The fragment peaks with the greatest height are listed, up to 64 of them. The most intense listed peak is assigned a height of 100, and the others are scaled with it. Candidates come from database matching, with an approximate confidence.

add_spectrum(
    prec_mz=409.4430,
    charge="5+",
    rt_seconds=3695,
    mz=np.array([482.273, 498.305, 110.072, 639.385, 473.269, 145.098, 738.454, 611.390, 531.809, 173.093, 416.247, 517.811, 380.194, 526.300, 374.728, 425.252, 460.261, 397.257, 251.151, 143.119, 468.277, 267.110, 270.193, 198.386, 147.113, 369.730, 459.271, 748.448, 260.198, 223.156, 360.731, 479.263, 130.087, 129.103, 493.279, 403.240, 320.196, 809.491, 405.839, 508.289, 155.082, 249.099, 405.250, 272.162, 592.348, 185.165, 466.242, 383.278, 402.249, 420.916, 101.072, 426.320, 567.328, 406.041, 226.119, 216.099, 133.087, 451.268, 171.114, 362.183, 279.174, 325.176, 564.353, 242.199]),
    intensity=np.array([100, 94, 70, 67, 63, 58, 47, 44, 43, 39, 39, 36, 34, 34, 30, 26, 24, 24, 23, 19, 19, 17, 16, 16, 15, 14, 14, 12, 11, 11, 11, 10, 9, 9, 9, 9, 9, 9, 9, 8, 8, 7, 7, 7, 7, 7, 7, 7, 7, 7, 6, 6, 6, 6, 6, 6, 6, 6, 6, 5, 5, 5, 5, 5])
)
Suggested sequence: RLIDLHTNVATAVLEHIK (secure)
Formula: C91H155N27O26
Intensity explained: 84%
Cleavages seen: 16 of 17
Source protein: Sec1 family domain-containing protein 1 (SCFD1, Q8WVM8)
Protein's organism: Homo sapiens
Observed mass: 2042.179 Da
Order not shown by the fragments: R1-L2
Annotated peaks:
110.072,H immonium
129.103,y1-H2O
130.087,y1-NH3
143.119,int. VA-CO
145.098,int. AT-CO
147.113,y1
155.082,int. AT-H2O
171.114,int. VA
173.093,int. AT
216.099,int. TN
223.156,int. LH-CO
242.199,a2
249.099,int. EH-H2O
251.151,int. LH
260.198,y2
267.110,int. EH
270.193,b2
272.162,int. VAT
320.196,y5++
362.183,int. LEH-H2O
369.730,y6++
374.728,b6++
380.194,int. LEH
383.278,b3
397.257,y3
405.250,y7++
405.839,parent-H2O^5
406.041,parent-NH3^5
416.247,b7-H2O++
425.252,b7++
466.242,int. LHTN
473.269,b8-H2O++
479.263,int. IDLH
482.273,b8++
493.279,int. LEHI
498.305,b4
508.289,y4-H2O
526.300,y4
531.809,b9++
567.328,b10++
611.390,b5
639.385,y5
738.454,y6
748.448,b6
809.491,y7

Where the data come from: The sample was sourced from Homo sapiens. The sample: strain: HEK293; material: cells; fraction: 11. Protease for the digest: trypsin. The data were collected using HCD fragmentation.